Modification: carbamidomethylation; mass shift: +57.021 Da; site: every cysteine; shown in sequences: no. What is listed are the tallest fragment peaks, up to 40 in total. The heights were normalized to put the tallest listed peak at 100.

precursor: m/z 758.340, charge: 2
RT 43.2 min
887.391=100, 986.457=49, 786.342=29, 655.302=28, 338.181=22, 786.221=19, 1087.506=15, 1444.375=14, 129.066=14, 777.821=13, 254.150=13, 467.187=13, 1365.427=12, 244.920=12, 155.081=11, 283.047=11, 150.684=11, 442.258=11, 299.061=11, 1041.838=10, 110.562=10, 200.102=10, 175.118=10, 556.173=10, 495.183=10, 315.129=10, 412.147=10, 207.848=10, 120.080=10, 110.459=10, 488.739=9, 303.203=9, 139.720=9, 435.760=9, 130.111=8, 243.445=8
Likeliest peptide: AGADNTVTMTSEYR
Reliability: 99%
Mods: none | Molecular formula: C61H98N18O25S | Monoisotopic mass: 1514.6671 Da | Matched intensity: 52% | Protein match: Si:ch73-22o12.1 (si:ch73-22o12.1, A0A671YNX1) | Protein's organism: Sparus aurata | Precursor neutral mass: 1514.665 Da
Fragment ions: {"129.066": "b2", "175.118": "y1", "200.102": "b3", "315.129": "b4", "338.181": "y2", "412.147": "b5-NH3", "655.302": "y5", "786.342": "y6", "887.391": "y7", "986.457": "y8", "1087.506": "y9"}

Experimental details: The analysed material came from Sparus aurata. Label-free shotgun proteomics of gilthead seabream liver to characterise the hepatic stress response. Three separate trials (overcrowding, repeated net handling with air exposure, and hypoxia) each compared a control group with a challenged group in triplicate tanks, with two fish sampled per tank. Proteolytic enzyme: trypsin. The mass spectrometer used for acquisition was Q Exactive.